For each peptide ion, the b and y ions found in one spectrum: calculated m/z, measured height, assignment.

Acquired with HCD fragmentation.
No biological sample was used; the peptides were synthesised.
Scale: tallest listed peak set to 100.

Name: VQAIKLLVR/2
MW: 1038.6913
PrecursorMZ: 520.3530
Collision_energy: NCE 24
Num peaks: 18
175.119 13 y1
228.134 63 b2
274.187 5 y2
299.171 41 b3
314.729 2 y5^2
371.271 1 y6^2
387.271 8 y3
406.789 40 y7^2
412.255 14 b4
470.819 48 y8^2
500.355 24 y4
628.450 42 y5
653.434 5 b6
741.535 28 y6
766.519 3 b7
812.572 100 y7
865.587 7 b8
940.630 3 y8

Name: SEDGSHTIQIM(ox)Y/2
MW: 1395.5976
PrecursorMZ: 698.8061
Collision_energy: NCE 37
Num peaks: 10
182.081 32 y1
217.082 38 b2
329.117 60 y2
332.109 7 b3
414.180 4 b8^2
613.221 32 b6
714.269 81 b7
827.353 51 b8
955.412 100 b9
1068.496 13 b10

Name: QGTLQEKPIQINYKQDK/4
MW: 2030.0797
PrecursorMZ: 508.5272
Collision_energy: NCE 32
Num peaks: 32
147.113 33 y1
186.087 3 b2
262.140 4 y2
287.135 3 b3
341.182 5 y5^2
390.198 14 y3
398.203 7 y6^2
400.219 7 b4
416.231 17 y10^3
454.745 9 y7^2
458.930 11 y11^3
498.280 8 b9^2
501.944 9 y12^3
518.293 14 y4
518.775 16 y8^2
544.630 13 y13^3
575.317 12 y9^2
582.325 24 y14^3
616.007 4 y15^3
623.843 100 y10^2
628.999 7 b16^3
635.014 7 y16^3
657.320 13 b6
681.357 23 y5
687.891 12 y11^2
752.412 10 y12^2
795.400 32 y6
816.441 8 y13^2
908.484 18 y7
1036.542 10 y8
1149.626 4 y9
1246.679 5 y10

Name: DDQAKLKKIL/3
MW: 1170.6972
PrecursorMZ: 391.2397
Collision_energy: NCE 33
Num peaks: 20
132.102 94 y1
187.144 4 y3^2
231.061 34 b2
245.186 50 y2
251.192 3 y4^2
307.734 17 y5^2
359.120 15 b3
371.781 23 y6^2
373.281 35 y3
407.300 100 y7^2
430.157 5 b4
464.267 9 b8^2
471.329 61 y8^2
501.376 32 y4
528.842 84 y9^2
558.252 3 b5
614.460 26 y5
671.336 4 b6
742.555 13 y6
927.526 2 b8

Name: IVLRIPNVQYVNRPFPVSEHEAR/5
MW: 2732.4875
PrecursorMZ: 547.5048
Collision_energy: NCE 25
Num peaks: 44
175.119 2 y1
213.160 81 b2
241.676 5 b4^2
246.156 11 y2
256.632 16 y4^2
298.218 4 b5^2
321.154 2 y5^2
326.244 2 b3
346.745 5 b6^2
364.670 11 y6^2
375.199 11 y3
403.766 16 b7^2
453.300 13 b8^2
462.730 17 y8^2
480.244 6 y12^3
482.345 11 b4
512.258 17 y4
513.267 24 y13^3
517.329 7 b9^2
522.647 1 b13^3
567.622 100 y14^3
584.791 3 y10^2
595.429 21 b5
604.021 2 b15^3
610.308 40 y15^3
641.300 9 y5
643.331 24 y16^3
662.841 2 y11^2
681.345 4 y17^3
713.696 8 y18^3
719.863 19 y12^2
728.332 31 y6
751.391 2 y19^3
769.397 30 y13^2
803.424 4 y20^3
806.525 44 b7
827.401 6 y7
850.929 72 y14^2
905.593 13 b8
914.958 22 y15^2
924.453 5 y8
964.492 2 y16^2
1021.514 2 y17^2
1033.652 3 b9

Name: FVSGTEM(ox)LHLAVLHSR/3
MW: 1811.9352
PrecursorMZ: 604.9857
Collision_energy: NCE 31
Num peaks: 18
175.119 4 y1
247.144 16 b2
262.151 5 y2
399.210 8 y3
466.775 5 y8^2
512.294 11 y4
596.835 6 y10^2
611.362 6 y5
661.356 4 y11^2
682.399 17 y6
711.880 5 y12^2
740.390 12 y13^2
783.906 100 y14^2
795.484 13 y7
833.441 9 y15^2
932.542 17 y8
1045.626 5 y9
1192.662 3 y10

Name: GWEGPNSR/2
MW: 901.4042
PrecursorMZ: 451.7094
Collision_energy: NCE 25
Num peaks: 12
175.119 1 y1
237.127 2 y4^2
244.108 77 b2
262.151 2 y2
330.159 1 y6^2
373.151 5 b3
376.194 1 y3
423.199 2 y7^2
430.172 3 b4
473.247 18 y4
530.268 82 y5
659.311 100 y6

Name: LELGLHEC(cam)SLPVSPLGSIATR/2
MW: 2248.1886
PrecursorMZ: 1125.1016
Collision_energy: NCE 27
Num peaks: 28
175.119 6 y1
243.134 2 b2
276.167 4 y2
347.204 5 y3
413.239 4 b4
526.324 4 b5
547.320 3 y5
604.341 8 y6
663.382 19 b6
792.425 20 b7
814.478 22 y8
862.443 50 y16^2
901.510 24 y9
918.985 5 y17^2
947.496 21 y18^2
952.456 13 b8
1004.038 47 y19^2
1039.488 11 b9
1068.560 5 y20^2
1097.631 100 y11
1152.572 45 b10
1210.715 10 y12
1297.747 14 y13
1348.693 14 b12
1435.725 8 b13
1457.778 19 y14
1586.821 17 y15
1723.880 8 y16

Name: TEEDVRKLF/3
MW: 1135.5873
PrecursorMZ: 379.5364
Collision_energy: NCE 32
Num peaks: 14
166.086 100 y1
231.098 57 b2
279.170 13 y2
331.721 69 y5^2
360.140 3 b3
389.235 15 y6^2
407.265 8 y3
453.756 21 y7^2
486.261 11 b8^2
518.277 13 y8^2
563.366 28 y4
662.435 42 y5
777.462 49 y6
906.504 11 y7

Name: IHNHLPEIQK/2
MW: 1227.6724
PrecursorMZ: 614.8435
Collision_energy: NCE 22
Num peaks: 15
147.113 1 y1
251.150 1 b2
275.171 1 y2
365.193 1 b3
388.255 1 y3
502.252 1 b4
541.791 1 b9^2
558.301 1 y9^2
614.351 21 y5
615.336 100 b5
727.435 1 y6
841.432 1 b7
864.494 1 y7
978.537 1 y8
1082.574 1 b9